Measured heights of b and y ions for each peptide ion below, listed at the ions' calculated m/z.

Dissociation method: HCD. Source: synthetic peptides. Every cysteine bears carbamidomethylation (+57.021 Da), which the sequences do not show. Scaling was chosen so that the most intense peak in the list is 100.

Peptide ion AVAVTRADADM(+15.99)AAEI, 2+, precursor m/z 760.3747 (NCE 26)
132.102,4 <y(1)>
171.113,20 <b(2)>
242.150,20 <b(3)>
261.145,20 <y(2)>
332.182,9 <y(3)>
341.218,9 <b(4)>
403.219,5 <y(4)>
442.266,3 <b(5)>
485.751,10 <b(10)++>
550.254,13 <y(5)>
559.269,96 <b(11)++>
594.788,100 <b(12)++>
598.367,6 <b(6)>
630.306,46 <b(13)++>
665.281,3 <y(6)>
669.404,9 <b(7)>
694.827,30 <b(14)++>
736.318,1 <y(7)>
784.431,17 <b(8)>
855.468,19 <b(9)>
922.382,1 <y(9)>
970.495,21 <b(10)>
1078.483,2 <y(10)>
1117.531,24 <b(11)>
1179.531,9 <y(11)>
1188.568,35 <b(12)>
1259.605,55 <b(13)>
1278.599,3 <y(12)>
1349.637,6 <y(13)>
1388.647,9 <b(14)>

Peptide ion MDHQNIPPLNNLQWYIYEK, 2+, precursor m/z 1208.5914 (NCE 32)
147.113,12 <y(1)>
276.155,7 <y(2)>
384.134,28 <b(3)>
439.219,24 <y(3)>
512.192,31 <b(4)>
552.303,10 <y(4)>
626.235,86 <b(5)>
715.366,12 <y(5)>
739.319,100 <b(6)>
758.372,3 <b(13)++>
836.372,6 <b(7)>
839.435,6 <y(13)++>
851.412,3 <b(14)++>
901.445,14 <y(6)>
932.944,4 <b(15)++>
1029.504,12 <y(7)>
1046.509,3 <b(9)>
1085.558,4 <y(17)++>
1142.588,4 <y(8)>
1256.631,4 <y(9)>
1370.674,8 <y(10)>
1387.679,3 <b(12)>
1515.737,4 <b(13)>
1580.811,7 <y(12)>
1677.864,97 <y(13)>
1790.948,3 <y(14)>

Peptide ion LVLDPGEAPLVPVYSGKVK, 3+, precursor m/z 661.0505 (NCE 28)
147.113,8 <y(1)>
213.160,54 <b(2)>
246.181,2 <y(2)>
326.244,7 <b(3)>
431.298,2 <y(4)>
439.261,53 <y(8)++>
441.271,16 <b(4)>
488.795,3 <y(9)++>
518.330,6 <y(5)>
538.324,2 <b(5)>
593.863,5 <y(11)++>
629.382,6 <y(12)++>
681.393,19 <y(6)>
722.414,3 <y(14)++>
724.388,7 <b(7)>
770.940,100 <y(15)++>
780.461,6 <y(7)>
795.425,19 <b(8)>
828.454,18 <y(16)++>
877.514,90 <y(8)>
884.996,24 <y(17)++>
892.477,13 <b(9)>
976.583,5 <y(9)>
1005.562,21 <b(10)>
1104.630,11 <b(11)>
1186.719,29 <y(11)>
1257.757,5 <y(12)>

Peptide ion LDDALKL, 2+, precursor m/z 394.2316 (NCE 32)
132.102,11 <y(1)>
229.118,24 <b(2)>
260.197,100 <y(2)>
344.145,18 <b(3)>
373.281,16 <y(3)>
415.182,20 <b(4)>
444.318,14 <y(4)>
559.345,23 <y(5)>
656.361,8 <b(6)>
674.372,41 <y(6)>

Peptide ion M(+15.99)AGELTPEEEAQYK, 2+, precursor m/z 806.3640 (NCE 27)
147.113,2 <y(1)>
219.080,28 <b(2)>
276.101,6 <b(3)>
310.176,5 <y(2)>
405.144,27 <b(4)>
438.235,3 <y(3)>
497.230,4 <y(8)++>
509.272,5 <y(4)>
518.228,13 <b(5)>
619.276,13 <b(6)>
638.314,2 <y(5)>
767.357,4 <y(6)>
896.400,2 <y(7)>
993.452,100 <y(8)>
1094.500,46 <y(9)>
1207.584,26 <y(10)>
1302.552,1 <b(12)>
1336.627,5 <y(11)>
1393.648,14 <y(12)>
1464.685,2 <y(13)>